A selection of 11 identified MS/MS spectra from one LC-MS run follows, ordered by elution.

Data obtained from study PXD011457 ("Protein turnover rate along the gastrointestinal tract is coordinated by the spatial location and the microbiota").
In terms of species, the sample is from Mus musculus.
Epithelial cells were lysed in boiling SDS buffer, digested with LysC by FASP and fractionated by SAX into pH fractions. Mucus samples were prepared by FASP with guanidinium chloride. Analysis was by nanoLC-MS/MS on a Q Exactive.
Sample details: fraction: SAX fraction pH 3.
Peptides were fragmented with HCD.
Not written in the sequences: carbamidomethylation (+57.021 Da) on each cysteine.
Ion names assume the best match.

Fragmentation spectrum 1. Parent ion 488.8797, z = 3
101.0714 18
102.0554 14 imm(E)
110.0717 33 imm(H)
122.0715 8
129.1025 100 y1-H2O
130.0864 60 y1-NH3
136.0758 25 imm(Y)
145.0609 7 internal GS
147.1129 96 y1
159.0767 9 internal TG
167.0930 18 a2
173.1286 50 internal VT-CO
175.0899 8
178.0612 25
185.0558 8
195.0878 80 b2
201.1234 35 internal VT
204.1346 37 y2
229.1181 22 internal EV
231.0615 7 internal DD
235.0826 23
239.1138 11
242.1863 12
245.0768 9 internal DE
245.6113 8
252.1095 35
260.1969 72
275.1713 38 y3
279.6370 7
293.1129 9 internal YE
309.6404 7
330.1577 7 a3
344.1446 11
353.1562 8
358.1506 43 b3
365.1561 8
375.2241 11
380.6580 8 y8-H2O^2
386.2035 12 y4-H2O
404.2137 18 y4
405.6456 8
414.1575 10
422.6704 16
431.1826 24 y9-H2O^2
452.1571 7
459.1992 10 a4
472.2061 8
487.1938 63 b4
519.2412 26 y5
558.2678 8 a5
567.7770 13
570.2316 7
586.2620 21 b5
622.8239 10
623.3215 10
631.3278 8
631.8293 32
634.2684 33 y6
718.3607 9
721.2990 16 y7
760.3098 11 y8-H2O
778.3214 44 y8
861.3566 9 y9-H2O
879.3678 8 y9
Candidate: GHYEVTGSDDEAGK
Est. probability: 99%
Could also be: none found
Share of listed intensity explained: 71%
Stretches of unproven order: G1-H2

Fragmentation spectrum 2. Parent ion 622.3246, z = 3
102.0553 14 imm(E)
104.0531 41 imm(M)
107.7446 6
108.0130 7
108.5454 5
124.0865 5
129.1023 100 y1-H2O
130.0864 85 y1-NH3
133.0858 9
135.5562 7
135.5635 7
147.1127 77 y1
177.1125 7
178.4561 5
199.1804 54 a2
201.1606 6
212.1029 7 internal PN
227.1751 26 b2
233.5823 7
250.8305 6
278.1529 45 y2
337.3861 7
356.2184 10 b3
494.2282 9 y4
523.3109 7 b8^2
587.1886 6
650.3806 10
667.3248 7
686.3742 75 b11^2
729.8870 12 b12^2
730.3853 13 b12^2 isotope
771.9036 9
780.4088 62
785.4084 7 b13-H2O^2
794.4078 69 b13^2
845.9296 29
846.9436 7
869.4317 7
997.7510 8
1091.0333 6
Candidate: LLEYLRTRPNDSEMK
Est. probability: 99%
Could also be: none found
Share of listed intensity explained: 74%
Stretches of unproven order: Y4-R8, P9-D11

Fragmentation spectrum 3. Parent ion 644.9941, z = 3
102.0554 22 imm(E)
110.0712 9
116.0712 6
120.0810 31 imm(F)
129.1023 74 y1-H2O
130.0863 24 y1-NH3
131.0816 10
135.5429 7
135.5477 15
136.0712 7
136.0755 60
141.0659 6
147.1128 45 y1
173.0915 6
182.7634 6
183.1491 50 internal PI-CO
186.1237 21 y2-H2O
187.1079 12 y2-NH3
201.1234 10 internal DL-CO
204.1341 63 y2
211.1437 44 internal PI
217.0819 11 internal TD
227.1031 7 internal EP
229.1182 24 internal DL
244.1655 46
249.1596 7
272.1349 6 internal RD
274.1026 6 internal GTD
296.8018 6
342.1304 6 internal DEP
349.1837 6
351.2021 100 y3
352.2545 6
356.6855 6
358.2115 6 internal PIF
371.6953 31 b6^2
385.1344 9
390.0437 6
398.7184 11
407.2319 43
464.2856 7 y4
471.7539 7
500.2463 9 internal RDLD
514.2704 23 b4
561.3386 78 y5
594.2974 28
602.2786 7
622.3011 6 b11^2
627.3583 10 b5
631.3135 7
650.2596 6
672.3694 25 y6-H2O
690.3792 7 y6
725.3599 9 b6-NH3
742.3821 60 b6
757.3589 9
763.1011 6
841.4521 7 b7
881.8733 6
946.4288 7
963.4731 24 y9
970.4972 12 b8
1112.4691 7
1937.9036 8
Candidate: NKRDLDVEGTDEPIFGK
Est. probability: 99%
Could also be: none found
Share of listed intensity explained: 70%
Stretches of unproven order: N1-D4, G9-D11

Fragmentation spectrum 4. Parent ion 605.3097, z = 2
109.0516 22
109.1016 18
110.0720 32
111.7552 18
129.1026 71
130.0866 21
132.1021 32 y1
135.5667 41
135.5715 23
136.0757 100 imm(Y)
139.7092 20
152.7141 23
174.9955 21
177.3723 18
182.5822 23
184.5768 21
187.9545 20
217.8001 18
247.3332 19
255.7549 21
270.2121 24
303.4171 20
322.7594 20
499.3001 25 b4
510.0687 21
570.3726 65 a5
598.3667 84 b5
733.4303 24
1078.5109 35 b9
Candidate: RTQIVYSDDL
Est. probability: 90%
Could also be: none found
Share of listed intensity explained: 38%
Stretches of unproven order: R1-I4, Y6-D9

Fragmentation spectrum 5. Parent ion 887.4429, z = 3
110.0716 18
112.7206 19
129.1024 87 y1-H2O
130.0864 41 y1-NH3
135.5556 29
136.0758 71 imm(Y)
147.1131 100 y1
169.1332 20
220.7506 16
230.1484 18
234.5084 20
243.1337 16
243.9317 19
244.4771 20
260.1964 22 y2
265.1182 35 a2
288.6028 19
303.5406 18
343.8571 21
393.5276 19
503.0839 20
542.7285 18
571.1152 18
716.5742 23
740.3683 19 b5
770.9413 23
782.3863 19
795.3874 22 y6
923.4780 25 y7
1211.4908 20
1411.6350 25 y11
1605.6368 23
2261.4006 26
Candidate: EYYRKPVAELTEEEKYDQELK
Est. probability: 90%
Could also be: none found
Share of listed intensity explained: 49%
Stretches of unproven order: E1-K5, P6-L10, T11-E14, Y16-E19

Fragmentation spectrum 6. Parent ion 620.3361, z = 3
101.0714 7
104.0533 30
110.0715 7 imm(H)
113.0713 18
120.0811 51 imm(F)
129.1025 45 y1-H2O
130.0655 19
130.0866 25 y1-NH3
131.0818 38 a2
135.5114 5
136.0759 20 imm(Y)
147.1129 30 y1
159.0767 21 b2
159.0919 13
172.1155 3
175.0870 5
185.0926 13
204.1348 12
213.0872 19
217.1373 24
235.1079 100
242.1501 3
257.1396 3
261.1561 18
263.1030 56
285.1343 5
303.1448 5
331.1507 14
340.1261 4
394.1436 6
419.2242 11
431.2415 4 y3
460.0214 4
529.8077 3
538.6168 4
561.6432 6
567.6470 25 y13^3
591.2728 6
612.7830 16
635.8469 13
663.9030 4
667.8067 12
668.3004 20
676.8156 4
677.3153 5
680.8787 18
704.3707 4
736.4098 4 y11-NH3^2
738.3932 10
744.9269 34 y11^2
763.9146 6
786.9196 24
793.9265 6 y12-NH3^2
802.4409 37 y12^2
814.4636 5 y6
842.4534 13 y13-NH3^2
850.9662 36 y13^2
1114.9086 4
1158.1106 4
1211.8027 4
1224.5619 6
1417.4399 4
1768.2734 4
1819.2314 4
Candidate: ASPDYERIINLRHFK
Est. probability: 90%
Could also be: none found
Share of listed intensity explained: 41%
Stretches of unproven order: A1-S2, Y5-I9, N10-R12, H13-F14

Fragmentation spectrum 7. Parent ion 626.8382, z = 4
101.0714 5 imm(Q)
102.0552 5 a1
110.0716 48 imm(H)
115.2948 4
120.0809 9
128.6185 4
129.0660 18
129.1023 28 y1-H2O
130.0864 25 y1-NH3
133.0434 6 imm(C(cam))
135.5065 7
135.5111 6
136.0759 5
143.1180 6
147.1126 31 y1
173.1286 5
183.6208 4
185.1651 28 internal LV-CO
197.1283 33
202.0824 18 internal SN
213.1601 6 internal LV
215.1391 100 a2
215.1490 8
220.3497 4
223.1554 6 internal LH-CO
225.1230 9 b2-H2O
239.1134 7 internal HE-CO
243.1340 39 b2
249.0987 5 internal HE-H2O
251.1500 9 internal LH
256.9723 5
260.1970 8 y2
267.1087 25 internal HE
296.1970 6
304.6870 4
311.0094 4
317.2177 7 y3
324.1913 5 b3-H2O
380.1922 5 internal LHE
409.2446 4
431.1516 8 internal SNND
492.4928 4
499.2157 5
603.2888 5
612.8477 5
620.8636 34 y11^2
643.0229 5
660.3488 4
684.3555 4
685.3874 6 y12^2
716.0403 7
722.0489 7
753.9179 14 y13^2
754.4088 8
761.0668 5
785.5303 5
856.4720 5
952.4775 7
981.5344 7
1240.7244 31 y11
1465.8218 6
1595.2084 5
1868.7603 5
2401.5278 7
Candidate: ELVLSNNDLHEPGVRILCQGLK
Est. probability: 90%
Could also be: none found
Share of listed intensity explained: 68%
Stretches of unproven order: E1-L2, V3-L9, P12-Q19

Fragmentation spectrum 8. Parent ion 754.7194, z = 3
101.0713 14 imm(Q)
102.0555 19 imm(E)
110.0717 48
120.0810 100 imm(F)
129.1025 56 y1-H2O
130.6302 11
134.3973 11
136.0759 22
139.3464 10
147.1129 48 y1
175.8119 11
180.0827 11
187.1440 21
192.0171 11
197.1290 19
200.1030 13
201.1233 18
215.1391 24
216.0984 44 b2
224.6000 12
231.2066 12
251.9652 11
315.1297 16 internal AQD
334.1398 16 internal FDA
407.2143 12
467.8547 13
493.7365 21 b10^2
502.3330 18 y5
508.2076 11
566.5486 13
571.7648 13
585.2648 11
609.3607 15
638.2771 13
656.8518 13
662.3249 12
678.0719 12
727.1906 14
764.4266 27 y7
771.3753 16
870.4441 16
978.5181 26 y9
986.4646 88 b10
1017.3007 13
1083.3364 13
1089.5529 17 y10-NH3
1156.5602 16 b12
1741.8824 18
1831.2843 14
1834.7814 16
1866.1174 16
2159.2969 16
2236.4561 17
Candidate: NTAQGRSAAEVAQDVFDAVGKK
Est. probability: 90%
Could also be: none found
Share of listed intensity explained: 48%
Stretches of unproven order: N1-T2, A3-E10, V11-A12, D14-V15, F16-D17, A18-K21

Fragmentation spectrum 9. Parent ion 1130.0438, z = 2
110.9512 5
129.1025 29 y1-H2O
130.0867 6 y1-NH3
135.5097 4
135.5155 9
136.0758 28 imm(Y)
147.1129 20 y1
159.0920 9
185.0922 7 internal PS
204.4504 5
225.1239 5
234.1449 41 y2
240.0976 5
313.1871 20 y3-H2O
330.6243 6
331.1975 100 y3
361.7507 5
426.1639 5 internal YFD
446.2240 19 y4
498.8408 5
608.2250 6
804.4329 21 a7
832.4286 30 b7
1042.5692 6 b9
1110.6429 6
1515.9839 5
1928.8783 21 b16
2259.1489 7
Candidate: YREVNGLPIMESNYFDPSK
Est. probability: 90%
Could also be: none found
Share of listed intensity explained: 81%
Stretches of unproven order: Y1-L7, P8-I9, M10-F15

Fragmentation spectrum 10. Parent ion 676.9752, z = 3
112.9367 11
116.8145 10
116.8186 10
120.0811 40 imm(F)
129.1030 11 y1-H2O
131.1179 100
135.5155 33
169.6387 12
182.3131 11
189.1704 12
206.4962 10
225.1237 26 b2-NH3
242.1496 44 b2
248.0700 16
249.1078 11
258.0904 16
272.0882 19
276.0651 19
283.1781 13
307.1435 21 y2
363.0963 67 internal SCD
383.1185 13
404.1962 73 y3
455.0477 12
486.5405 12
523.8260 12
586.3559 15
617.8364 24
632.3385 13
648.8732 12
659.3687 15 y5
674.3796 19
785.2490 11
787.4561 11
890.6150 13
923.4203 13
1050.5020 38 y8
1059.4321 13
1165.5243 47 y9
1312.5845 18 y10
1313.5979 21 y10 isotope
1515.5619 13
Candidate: LQSCDLFDEFDRVPCK
Est. probability: 90%
Could also be: none found
Share of listed intensity explained: 45%
Stretches of unproven order: L1-Q2, S3-L6, E9-D11, R12-V13, C15-K16

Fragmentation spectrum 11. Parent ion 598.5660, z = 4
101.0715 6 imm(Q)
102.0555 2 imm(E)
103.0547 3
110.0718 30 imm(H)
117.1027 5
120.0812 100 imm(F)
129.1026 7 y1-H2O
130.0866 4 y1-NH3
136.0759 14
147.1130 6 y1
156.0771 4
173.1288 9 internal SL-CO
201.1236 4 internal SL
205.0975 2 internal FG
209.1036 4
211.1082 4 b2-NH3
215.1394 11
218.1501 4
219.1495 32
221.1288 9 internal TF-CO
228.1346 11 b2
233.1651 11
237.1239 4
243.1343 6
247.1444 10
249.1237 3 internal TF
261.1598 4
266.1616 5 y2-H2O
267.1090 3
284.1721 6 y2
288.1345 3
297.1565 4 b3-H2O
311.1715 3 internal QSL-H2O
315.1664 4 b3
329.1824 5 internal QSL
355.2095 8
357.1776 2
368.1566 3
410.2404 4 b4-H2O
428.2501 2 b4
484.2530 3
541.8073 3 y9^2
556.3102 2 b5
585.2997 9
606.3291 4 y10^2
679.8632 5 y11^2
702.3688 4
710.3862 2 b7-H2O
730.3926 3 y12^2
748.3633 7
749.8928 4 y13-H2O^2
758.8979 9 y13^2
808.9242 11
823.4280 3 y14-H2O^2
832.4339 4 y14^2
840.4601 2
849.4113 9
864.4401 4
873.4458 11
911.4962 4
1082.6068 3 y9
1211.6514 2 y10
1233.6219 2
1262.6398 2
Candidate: VQSLQATFGTFESLLRNSQHK
Est. probability: 99%
Could also be: none found
Share of listed intensity explained: 58%
Stretches of unproven order: V1-Q2, A6-T7, S13-Q19